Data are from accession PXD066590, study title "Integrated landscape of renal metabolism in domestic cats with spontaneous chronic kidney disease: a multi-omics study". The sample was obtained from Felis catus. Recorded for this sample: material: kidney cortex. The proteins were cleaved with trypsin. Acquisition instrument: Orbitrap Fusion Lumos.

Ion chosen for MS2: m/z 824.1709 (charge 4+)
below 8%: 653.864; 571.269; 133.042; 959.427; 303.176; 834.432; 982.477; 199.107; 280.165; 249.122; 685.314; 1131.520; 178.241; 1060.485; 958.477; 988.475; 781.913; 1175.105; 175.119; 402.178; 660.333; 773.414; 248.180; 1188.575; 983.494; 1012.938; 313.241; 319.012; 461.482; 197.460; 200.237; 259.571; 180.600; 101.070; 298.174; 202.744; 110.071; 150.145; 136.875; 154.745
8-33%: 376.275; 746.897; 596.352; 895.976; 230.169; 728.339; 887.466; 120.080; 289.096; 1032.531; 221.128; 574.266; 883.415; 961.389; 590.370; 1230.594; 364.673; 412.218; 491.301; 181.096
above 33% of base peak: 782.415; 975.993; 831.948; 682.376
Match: TFPTVNPSTGEVIC(+57.02)QVAEGDK(+229.16)EDVDK(+229.16), probability 0.99
Modified residues: carbamidomethylation on C14, a TMT 6/10/11-plex tag on K21 and a TMT 6/10/11-plex tag on K26
Elemental formula: C136[13C]8H231N33[15N]2O50S
Precursor mass error: +0.2 ppm
Share of listed intensity explained: 76%
Cleavages seen: 18 of 25
Protein's organism: Felis catus
Precursor neutral mass: 3292.654 Da
Assignments: 376.275 = y1+; 491.301 = y2+; 590.370 = y3+; 834.432 = y5+; 596.352 = y6++; 653.864 = y7++; 682.376 = y8++; 746.897 = y9++; 782.415 = y10++; 831.948 = y11++; 895.976 = y12++; 975.993 = y13++; 1032.531 = y14++; 1175.105 = y17++; 983.494 = y23+++; 249.122 = b2+; 660.333 = b6+; 1131.520 = b11+; 1230.594 = b12+; 773.414 = y10-H2O++; 887.466 = y12-NH3++; 221.128 = a2+; 181.096 = int(PT-H2O); 199.107 = int(PT); 280.165 = int(PTV-H2O); 289.096 = int(C(+57.02)Q); 298.174 = int(PTV); 402.178 = int(IC(+57.02)Q); 412.218 = int(PTVN); 571.269 = int(PSTGEV); 101.070 = Q immonium; 120.080 = F immonium; 133.042 = C(cam) immonium; 230.169 = whole tag